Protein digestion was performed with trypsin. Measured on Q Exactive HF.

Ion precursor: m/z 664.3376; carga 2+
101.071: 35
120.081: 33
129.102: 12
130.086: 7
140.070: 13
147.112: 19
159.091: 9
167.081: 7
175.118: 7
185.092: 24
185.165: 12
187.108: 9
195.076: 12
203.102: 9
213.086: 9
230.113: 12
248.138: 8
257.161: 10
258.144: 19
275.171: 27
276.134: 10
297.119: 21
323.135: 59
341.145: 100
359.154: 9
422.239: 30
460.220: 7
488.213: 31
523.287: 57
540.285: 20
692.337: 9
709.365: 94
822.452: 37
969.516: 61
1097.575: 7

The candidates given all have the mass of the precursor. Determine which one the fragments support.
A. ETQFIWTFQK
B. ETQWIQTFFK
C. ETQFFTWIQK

A
Matched b and y ion counts: 9 for A, 4 for B and 6 for C.

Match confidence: confident
Peaks accounted for:
| m/z | ion |
|---|---|
| 101.071 | imm. Q |
| 120.081 | imm. F |
| 129.102 | y1-H2O |
| 130.086 | y1-NH3 |
| 147.112 | y1 |
| 159.091 | imm. W |
| 203.102 | a2 |
| 213.086 | b2-H2O |
| 230.113 | internal-TQ |
| 248.138 | internal-QF-CO |
| 257.161 | y2-H2O |
| 258.144 | y2-NH3 |
| 275.171 | y2 |
| 276.134 | internal-QF |
| 341.145 | b3-H2O |
| 359.154 | b3 |
| 422.239 | y3 |
| 488.213 | b4-H2O |
| 523.287 | y4 |
| 540.285 | y8-H2O^2+ |
| 692.337 | y5-NH3 |
| 709.365 | y5 |
| 822.452 | y6 |
| 969.516 | y7 |
| 1097.575 | y8 |